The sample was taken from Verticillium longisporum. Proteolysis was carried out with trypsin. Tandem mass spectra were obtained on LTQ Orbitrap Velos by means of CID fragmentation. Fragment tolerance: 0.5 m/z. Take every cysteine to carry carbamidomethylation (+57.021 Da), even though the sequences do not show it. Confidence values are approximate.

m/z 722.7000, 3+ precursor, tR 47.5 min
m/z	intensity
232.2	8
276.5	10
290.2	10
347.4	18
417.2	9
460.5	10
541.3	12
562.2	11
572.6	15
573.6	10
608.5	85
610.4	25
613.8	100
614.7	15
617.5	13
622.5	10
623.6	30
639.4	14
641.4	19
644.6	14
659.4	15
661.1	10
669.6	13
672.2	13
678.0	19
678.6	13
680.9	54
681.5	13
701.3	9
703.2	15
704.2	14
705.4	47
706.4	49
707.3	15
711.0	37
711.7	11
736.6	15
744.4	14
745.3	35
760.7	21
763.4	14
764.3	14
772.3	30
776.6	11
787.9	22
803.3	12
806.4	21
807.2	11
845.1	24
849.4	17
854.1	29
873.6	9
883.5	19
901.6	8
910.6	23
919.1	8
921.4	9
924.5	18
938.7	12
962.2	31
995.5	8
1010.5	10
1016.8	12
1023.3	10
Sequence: SQVSYIQPLGNGDAIYIGDR (prob. 0.90)
Modifications: none
Elemental formula: C95H148N26O32
Calculated mass: 2165.0753 Da
Explained intensity: 15%
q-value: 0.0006
Residues whose order the peaks leave open: S1-I6, P8-L9, G10-A14, I15-Y16, D19-R20
Annotation: y14++ at 745.3, b16++ at 854.1, b17++ at 910.6, b7 at 806.4, y3 at 347.4, y6 at 736.6, b6 at 678.6, b9 at 1016.8, y2 at 290.2, y4 at 460.5